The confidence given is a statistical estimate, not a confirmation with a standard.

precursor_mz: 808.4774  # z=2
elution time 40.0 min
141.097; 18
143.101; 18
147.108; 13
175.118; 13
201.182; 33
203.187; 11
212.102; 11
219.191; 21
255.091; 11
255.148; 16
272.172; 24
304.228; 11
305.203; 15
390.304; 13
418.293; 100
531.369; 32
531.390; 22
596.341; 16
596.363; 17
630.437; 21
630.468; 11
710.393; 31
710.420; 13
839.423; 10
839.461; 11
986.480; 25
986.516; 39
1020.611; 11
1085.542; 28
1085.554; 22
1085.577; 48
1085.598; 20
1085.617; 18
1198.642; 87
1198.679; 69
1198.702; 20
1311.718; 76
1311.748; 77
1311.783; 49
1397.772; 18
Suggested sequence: (itraq8)-LIVFENPNIPR (near certain)
Formula: C68[13C]7H122N19[15N]O19 | Monoisotopic mass: 1614.9400 Da | Error: +0.1 ppm | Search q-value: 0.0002 | Source protein: Ig-like domain-containing protein (IGSF21, A0ABI7ZHE2) | Organism: Felis catus
Fragment matches:
141.097; 18 = ?
143.101; 18 = ?
147.108; 13 = ?
175.118; 13 = y1
201.182; 33 = ?
203.187; 11 = ?
212.102; 11 = internal NP
219.191; 21 = ?
255.091; 11 = ?
255.148; 16 = y2-17
272.172; 24 = y2
304.228; 11 = ?
305.203; 15 = ?
390.304; 13 = a1
418.293; 100 = b1
531.369; 32 = ?
531.390; 22 = b2
596.341; 16 = y5
596.363; 17 = ?
630.437; 21 = b3
630.468; 11 = ?
710.393; 31 = y6
710.420; 13 = ?
839.423; 10 = y7
839.461; 11 = ?
986.480; 25 = ?
986.516; 39 = y8
1020.611; 11 = b6
1085.542; 28 = ?
1085.554; 22 = ?
1085.577; 48 = y9
1085.598; 20 = ?
1085.617; 18 = ?
1198.642; 87 = y10
1198.679; 69 = ?
1198.702; 20 = ?
1311.718; 76 = ?
1311.748; 77 = ?
1311.783; 49 = ?
1397.772; 18 = ?

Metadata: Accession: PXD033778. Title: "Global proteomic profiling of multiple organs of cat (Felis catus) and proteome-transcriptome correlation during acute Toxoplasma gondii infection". Sample origin: Felis catus. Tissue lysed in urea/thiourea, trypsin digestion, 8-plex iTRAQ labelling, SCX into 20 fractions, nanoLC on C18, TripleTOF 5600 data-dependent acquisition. Conditions of this sample: time: 7 days post-infection. The protease used was trypsin. The measurements were made on TripleTOF 5600.